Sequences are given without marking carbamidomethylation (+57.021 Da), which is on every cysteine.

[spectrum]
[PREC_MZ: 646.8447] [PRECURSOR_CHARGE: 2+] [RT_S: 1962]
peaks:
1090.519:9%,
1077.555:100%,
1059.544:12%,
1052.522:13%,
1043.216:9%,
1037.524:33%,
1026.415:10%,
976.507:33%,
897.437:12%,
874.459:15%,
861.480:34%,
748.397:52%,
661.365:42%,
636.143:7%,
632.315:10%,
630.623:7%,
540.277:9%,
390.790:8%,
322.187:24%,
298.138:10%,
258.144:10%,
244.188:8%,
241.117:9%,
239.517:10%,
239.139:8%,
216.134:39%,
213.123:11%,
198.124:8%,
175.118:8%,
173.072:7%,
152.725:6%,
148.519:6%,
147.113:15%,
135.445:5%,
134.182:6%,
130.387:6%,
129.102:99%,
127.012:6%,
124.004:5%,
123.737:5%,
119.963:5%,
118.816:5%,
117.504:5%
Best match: SKTDLSPLEFR [99%]
Mods: none | Formula: C57H93N15O19 | Theoretical neutral mass: 1291.6772 Da | Mass error: -1.8 ppm | Share of listed intensity explained: 47% | Cleavages seen: 7 of 10 | From protein: Helix-turn-helix-domain containing protein, AraC type (Fjoh_2324, A5FHG6) | Protein's organism: Flavobacterium johnsoniae
Labelled peaks:
| m/z | ion |
|---|---|
| 175.118 | y1 |
| 322.187 | y2 |
| 661.365 | y5 |
| 748.397 | y6 |
| 861.480 | y7 |
| 976.507 | y8 |
| 1077.555 | y9 |
| 216.134 | b2 |
| 1059.544 | y9-H2O |
| 198.124 | b2-H2O |

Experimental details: This sample is of Flavobacterium johnsoniae UW101 origin. Conditions of this sample: strain: UW101; extract: SDS-PAGE gel bands, trypsin digest. The proteins had been digested by trypsin. Spectra from Orbitrap Fusion Lumos.